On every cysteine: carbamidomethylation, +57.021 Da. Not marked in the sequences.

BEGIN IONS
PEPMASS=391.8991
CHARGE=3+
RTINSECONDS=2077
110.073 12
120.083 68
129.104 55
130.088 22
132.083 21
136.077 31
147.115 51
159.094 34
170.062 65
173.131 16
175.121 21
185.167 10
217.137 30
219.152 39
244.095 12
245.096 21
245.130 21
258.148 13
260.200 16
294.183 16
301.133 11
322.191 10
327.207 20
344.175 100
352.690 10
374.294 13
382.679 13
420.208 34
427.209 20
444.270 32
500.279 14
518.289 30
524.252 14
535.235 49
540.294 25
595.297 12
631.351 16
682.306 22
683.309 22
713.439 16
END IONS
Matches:
1. KAMIVDQIQK	90%
Modifications: none | Precursor error: +14.2 ppm | Matched intensity: 13% | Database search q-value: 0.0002 | Taxon: Carnobacterium maltaromaticum | Stretches of unproven order: K1-I4, D6-Q9
Peak identities: 130.088 is y1-NH3 | 147.115 is y1 | 258.148 is y2-NH3 | 444.270 is b4 | 631.351 is y5

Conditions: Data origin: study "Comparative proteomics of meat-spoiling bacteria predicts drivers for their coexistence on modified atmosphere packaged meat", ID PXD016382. Conditions of this sample: material: bacterial cells; medium: meat simulation medium; time: exponential growth phase. Enzyme: trypsin. Setup: Q Exactive HF-X, HCD.